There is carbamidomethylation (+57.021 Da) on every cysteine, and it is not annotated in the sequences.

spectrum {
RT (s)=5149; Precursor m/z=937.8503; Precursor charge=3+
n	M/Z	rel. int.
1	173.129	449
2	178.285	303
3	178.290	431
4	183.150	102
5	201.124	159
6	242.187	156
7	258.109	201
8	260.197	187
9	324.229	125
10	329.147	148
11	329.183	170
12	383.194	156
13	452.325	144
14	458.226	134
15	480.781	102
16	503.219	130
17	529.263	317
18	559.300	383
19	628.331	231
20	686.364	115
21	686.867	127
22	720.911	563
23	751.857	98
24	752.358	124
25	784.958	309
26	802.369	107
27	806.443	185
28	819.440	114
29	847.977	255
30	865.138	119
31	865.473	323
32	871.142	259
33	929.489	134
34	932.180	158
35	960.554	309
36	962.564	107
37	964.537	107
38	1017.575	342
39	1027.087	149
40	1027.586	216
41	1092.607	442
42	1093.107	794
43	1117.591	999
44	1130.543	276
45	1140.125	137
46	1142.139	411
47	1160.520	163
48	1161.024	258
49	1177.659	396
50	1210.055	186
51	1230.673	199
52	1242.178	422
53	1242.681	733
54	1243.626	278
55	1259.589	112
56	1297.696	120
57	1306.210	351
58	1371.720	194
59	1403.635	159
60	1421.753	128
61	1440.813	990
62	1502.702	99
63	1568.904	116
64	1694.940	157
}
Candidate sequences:
  SLQEAVMEEIIKPILPAE[+14.0157]WLTSATK (prob. 85%)
PTMs: methylation on E18; Chemical formula: C128H211N29O39S; Theoretical neutral mass: 2810.5140 Da; Error: +5.4 ppm; Explained intensity: 74%; Bond coverage: 13 of 24; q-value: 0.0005; Source protein: S-adenosylmethionine synthase (metK, P0A819); Protein's organism: Escherichia coli
Assigned peaks: 806.443 is y7 | 1117.591 is y10 | 559.300 is y10 2+ | 1230.673 is y11 | 1440.813 is y13 | 720.911 is y13 2+ | 1568.904 is y14 | 784.958 is y14 2+ | 962.564 is y17 2+ | 1027.087 is y18 2+ | 1092.607 is y19 2+ | 1142.139 is y20 2+ | 1177.659 is y21 2+ | 1242.178 is y22 2+ | 1306.210 is y23 2+ | 871.142 is y23 3+ | 201.124 is b2 | 329.183 is b3 | 458.226 is b4 | 529.263 is b5 | 628.331 is b6 | 1130.543 is b10 | 1243.626 is b11 | 1371.720 is b12 | 686.364 is b12 2+ | 1694.940 is b15 | 847.977 is b15 2+ | 1297.696 is y23-NH3 2+ | 173.129 is a2 | 932.180 is precursor-NH3 3+ | 242.187 is int IK | 258.109 is int QE | 324.229 is int PIL | 329.147 is int QEA | 452.325 is int IIKP | 503.219 is int MEEI | 686.867 is b12 2+ isotope | 1027.586 is y18 2+ isotope | 1093.107 is y19 2+ isotope | 1242.681 is y22 2+ isotope

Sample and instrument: Source species: Escherichia coli. Conditions of this sample: fraction: peptide SEC fraction 6. The protease used was trypsin. Acquisition: HCD on Orbitrap Fusion Lumos.